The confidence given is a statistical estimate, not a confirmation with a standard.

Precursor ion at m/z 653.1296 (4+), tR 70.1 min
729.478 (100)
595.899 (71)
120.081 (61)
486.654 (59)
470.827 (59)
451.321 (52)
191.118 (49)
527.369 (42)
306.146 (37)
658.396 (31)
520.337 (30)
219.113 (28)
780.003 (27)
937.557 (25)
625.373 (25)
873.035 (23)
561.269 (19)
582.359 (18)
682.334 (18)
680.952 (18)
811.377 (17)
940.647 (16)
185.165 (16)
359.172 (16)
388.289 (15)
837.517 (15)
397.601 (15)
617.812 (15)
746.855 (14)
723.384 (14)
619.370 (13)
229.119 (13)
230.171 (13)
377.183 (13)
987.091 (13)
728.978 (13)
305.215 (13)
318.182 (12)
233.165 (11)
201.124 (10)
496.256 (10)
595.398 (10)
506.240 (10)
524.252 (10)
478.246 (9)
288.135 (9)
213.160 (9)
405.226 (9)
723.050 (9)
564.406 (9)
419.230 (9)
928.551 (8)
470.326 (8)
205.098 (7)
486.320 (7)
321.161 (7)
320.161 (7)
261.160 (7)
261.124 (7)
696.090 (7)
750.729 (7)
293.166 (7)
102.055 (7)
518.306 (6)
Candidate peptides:
1. AFTGFIVEADTPGIHIGK[+304.2071]K[+304.2071], probability 99%
Explained intensity: 81%; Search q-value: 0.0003; Species: Mus musculus; Order not shown by the fragments: A1-F2, G13-I14, G17-K18
Peak annotations: 102.06: imm(E), 120.08: imm(F), 185.17: IV-CO internal, 191.12: a2, 201.12: VE-CO internal, 205.10: GF internal, 213.16: IV internal, 219.11: b2, 229.12: VE internal, 233.17: FI-CO internal, 261.16: FI internal, 288.14: FTG-H2O internal, 305.22: cleaved tag, 306.15: FTG internal, 318.18: GFI internal, 320.16: b3, 359.17: b4-H2O, 377.18: b4, 397.60: y5 3+, 405.23: PGIH internal, 419.23: TGFI internal, 451.32: y1, 470.83: y3 2+, 486.65: y8 3+, 496.26: a5, 506.24: b5-H2O, 520.34: y9 3+, 524.25: b5, 527.37: y4 2+, 582.36: y11 3+, 595.90: y5 2+, 625.37: y12 3+, 658.40: y13 3+, 680.95: y7 2+, 696.09: y14 3+, 729.48: y8 2+, 780.00: y9 2+, 837.52: y10 2+, 873.04: y11 2+, 928.55: y12-H2O 2+, 937.56: y12 2+, 940.65: y3, 987.09: y13 2+

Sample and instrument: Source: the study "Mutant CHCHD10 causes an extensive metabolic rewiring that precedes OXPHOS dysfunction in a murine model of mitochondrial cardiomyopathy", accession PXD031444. Sample: Mus musculus. Sample conditions: material: heart. Enzymatic digestion was performed using trypsin. Mass spectrometer: Orbitrap Fusion Lumos. Fragmentation method: HCD.